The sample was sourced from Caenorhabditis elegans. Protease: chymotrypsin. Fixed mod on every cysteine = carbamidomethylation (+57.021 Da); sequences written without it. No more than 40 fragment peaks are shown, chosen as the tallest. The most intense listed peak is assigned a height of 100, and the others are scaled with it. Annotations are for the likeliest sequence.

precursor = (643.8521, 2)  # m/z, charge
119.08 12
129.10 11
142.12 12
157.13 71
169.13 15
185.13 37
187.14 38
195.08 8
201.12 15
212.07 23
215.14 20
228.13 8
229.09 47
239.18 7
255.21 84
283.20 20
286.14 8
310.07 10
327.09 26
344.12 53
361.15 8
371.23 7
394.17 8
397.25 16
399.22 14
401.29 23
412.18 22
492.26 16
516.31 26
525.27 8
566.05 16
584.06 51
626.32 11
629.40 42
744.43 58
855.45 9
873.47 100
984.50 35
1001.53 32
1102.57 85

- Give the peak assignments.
  401.29 is y3 +RLL, 516.31 is y4 +D, 629.40 is y5 +I, 744.43 is y6 +D, 873.47 is y7 +E, 1001.53 is y8 +Q, 1102.57 is y9 +T, 185.13 is b2 +AI, 855.45 is y7-H2O, 984.50 is y8-NH3, 492.26 is y8-H2O²⁺, 525.27 is b5-H2O, 157.13 is a2, 187.14 is int. IT-CO, 215.14 is int. IT

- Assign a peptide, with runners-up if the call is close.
  AITQEDIDRLL
How sure: 0.99

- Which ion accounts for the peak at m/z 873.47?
  Assignment for m/z 873.47: y7, i.e. the last 7 residues (EDIDRLL), charge 1+.